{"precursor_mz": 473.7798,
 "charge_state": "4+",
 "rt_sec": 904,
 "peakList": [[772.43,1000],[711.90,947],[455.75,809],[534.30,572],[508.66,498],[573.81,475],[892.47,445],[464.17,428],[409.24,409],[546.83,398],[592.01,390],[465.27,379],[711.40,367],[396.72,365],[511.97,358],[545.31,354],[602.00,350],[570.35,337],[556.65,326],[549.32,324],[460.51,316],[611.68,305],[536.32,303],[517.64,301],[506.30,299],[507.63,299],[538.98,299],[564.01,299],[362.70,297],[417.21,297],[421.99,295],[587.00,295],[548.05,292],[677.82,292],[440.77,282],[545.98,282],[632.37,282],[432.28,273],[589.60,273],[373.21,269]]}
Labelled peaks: {"y6": 772.43, "y12^2+": 711.40, "y7-NH3": 892.47}
Top hit: TQLKKLAEAHNERLLQ
Confidence: low
Precursor neutral mass: 1891.090 Da

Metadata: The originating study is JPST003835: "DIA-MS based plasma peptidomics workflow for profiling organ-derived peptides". Species of origin: Mus musculus. Recorded for this sample: material: liver; extract: endogenous peptide extract. Prep note: protease digestion skipped. Instrument: timsTOF HT.